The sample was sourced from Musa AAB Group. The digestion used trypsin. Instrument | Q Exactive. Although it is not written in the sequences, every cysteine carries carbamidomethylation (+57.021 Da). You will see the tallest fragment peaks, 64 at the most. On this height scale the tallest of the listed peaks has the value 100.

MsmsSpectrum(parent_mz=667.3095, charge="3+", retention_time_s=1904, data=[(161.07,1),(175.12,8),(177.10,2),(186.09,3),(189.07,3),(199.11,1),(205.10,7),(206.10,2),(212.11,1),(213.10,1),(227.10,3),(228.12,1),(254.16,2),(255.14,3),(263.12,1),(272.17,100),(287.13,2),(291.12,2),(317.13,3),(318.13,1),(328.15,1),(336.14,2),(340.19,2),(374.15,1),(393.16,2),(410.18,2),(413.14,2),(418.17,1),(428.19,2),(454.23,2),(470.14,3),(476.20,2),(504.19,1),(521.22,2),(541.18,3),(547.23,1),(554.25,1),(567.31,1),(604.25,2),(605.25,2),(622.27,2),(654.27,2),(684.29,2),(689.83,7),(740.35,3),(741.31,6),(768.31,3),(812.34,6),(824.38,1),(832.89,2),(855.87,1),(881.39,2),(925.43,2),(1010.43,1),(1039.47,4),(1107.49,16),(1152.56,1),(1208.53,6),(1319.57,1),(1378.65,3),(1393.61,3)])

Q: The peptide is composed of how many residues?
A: 18 residues in total.

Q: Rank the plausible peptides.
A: FGMGQTPEINLAGHCDPR
Certainty: very high, 99%
Next best: none

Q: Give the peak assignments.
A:
- 161.07: internal GM-CO
- 175.12: y1
- 177.10: a2
- 186.09: internal GQ
- 189.07: internal GM
- 199.11: internal TP
- 205.10: b2
- 227.10: internal PE
- 254.16: y2-H2O
- 255.14: y2-NH3
- 272.17: y2
- 287.13: internal GQT
- 318.13: b3-H2O
- 328.15: internal TPE
- 336.14: b3
- 340.19: internal PEI
- 374.15: internal GMGQ
- 393.16: b4
- 418.17: internal MGQT
- 454.23: internal PEIN
- 470.14: internal GHCD
- 504.19: b5-NH3
- 521.22: b5
- 547.23: y4
- 567.31: internal PEINL
- 604.25: b6-H2O
- 622.27: b6
- 684.29: y5
- 689.83: y12++
- 740.35: y13++
- 741.31: y6
- 812.34: y7
- 824.38: y15-NH3++
- 832.89: y15++
- 855.87: b16-H2O++
- 925.43: y8
- 1039.47: y9
- 1152.56: y10
- 1378.65: y12

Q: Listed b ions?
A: b2, b3, b4, b5 and b6.

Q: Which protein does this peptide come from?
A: chitinase (GSMUA_303820.1, A0A8D7B5Z8, Musa acuminata), residues 64 to 81; it is shared, with other genes numbering 2.

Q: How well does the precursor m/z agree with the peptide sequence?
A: The mass error is +1.3 ppm, as the calculated m/z is 667.3086.

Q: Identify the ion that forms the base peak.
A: Peak at m/z 272.17, assigned y2: the last 2 residues (PR), charge 1+.